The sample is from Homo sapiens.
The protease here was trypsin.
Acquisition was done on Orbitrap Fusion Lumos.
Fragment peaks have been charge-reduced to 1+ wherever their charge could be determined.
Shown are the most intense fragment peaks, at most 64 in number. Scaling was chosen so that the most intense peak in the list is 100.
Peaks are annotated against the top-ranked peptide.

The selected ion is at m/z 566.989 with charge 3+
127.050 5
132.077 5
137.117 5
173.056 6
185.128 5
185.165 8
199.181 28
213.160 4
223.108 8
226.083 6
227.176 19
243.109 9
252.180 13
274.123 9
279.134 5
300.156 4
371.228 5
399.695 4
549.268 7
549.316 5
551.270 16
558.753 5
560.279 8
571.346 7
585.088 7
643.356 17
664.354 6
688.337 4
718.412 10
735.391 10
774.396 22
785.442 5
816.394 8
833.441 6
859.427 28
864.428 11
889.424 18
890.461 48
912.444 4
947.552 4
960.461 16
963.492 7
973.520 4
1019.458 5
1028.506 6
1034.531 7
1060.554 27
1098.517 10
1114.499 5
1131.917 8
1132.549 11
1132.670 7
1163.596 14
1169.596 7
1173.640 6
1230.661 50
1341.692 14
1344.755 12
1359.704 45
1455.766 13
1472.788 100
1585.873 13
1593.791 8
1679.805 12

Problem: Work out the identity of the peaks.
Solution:
| m/z | ion |
|---|---|
| 185.13 | y1 |
| 199.18 | a2 |
| 227.18 | b2 |
| 300.16 | int(LEG) |
| 549.32 | y4 |
| 785.44 | y6 |
| 973.52 | y8 |
| 1060.55 | y9 |
| 1173.64 | y10 |
| 1230.66 | y11 |
| 1341.69 | y12-H2O |
| 1359.70 | y12 |
| 1455.77 | y13-NH3 |
| 1472.79 | y13 |
| 1585.87 | y14 |

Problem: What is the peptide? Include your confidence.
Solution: LLLEGISSTHVNHLR[Label:13C(6)15N(4)]
Est. probability: 99%
Alternative assignments: nothing close